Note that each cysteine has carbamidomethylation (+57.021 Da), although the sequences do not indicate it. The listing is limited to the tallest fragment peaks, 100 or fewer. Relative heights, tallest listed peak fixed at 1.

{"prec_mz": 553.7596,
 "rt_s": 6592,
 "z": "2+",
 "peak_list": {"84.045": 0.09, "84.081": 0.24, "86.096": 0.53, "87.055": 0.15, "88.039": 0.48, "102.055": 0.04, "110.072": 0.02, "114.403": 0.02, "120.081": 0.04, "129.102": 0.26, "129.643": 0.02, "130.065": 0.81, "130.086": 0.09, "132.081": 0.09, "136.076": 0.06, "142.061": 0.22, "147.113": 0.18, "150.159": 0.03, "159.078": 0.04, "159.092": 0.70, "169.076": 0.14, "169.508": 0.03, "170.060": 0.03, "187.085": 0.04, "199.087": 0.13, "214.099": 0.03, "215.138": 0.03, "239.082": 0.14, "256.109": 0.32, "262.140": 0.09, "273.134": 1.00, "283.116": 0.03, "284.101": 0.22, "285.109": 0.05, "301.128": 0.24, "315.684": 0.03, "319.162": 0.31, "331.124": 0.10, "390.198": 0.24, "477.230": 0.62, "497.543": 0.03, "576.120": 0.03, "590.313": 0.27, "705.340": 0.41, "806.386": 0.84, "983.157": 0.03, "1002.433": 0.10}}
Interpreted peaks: y1 +K 147.113; y2 +D 262.140; y3 +G 319.162; y4 +A 390.198; y5 +S 477.230; y6 +I 590.313; y8 +SE 806.386; b2 +NW 301.128; y1-H2O 129.102; y1-NH3 130.086; b2-H2O 283.116; b2-NH3 284.101; a1 87.055; a2 273.134; int. SAGD 331.124; imm(E-H2O) 84.045; imm(K-NH3) 84.081; imm(L/I) 86.096; imm(D) 88.039; imm(E) 102.055; imm(W) 159.092
Rank 1: NWSEISAGDK
Assignment confidence: very high
Mass error: +0.6 ppm
Intensity explained: 70%
Bonds covered: 7 of 9
Species: Helicobacter pylori
Neutral mass: 1105.505 Da

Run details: Sample details: organism: Helicobacter pylori. Proteins were cut into peptides with trypsin.